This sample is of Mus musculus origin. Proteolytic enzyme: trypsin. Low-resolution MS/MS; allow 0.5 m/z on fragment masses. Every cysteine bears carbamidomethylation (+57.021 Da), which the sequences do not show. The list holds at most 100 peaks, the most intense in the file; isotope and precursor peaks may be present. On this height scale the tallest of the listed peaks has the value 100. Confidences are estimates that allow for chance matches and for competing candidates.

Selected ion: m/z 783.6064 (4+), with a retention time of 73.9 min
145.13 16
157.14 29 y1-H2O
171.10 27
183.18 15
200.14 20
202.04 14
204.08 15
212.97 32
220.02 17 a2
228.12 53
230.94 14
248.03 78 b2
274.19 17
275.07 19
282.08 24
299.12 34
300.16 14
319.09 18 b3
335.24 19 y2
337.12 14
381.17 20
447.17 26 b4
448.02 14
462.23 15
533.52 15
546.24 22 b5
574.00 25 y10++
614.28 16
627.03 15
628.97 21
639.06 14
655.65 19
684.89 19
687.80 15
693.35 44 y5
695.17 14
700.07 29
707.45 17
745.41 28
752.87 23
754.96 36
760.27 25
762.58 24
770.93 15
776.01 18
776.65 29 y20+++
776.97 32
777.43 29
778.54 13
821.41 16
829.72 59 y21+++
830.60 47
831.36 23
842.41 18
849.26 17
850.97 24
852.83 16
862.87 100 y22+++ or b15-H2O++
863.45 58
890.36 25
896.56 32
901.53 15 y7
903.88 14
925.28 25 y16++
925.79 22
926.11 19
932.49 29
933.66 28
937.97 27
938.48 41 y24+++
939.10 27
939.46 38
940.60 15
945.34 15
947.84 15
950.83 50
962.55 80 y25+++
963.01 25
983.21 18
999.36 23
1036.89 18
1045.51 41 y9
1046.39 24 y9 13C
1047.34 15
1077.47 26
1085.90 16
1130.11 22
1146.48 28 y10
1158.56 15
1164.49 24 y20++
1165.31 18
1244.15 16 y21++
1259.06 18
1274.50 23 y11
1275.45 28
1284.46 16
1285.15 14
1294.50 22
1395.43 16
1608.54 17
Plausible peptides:
1. SCAQVVCPRPQSCLVDQTGSAHCVVCR (0.99)
Modified residues: only the fixed ones | Formula: C124H207N43O42S5 | Share of listed intensity explained: 31% | Bond coverage: 13 of 26 | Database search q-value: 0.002